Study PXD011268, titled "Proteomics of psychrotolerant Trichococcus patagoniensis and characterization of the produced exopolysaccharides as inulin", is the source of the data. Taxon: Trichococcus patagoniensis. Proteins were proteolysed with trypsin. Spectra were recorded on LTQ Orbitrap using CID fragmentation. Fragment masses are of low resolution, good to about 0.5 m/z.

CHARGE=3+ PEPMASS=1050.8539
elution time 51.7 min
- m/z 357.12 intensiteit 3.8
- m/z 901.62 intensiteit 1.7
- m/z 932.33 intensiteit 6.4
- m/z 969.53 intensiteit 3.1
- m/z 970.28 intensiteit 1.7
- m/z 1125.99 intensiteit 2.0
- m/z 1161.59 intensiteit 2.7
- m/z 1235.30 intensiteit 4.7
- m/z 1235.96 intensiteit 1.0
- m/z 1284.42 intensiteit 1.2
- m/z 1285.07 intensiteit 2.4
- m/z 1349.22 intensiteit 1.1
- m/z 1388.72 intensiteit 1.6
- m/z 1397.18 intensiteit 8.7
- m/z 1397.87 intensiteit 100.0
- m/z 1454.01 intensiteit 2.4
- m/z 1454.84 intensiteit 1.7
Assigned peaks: y22++ (1125.99), y23++ (1161.59), y25++ (1285.07), y27++ (1397.87), y27+++ (932.33), y28++ (1454.01), b3+ (357.12)
Candidate: NEIPEVFAGDIAAAVGLKDTTTGDTLC(cam)DEK [low, 60%]; else anything else [low, 40%]
Precursor neutral mass: 3149.540 Da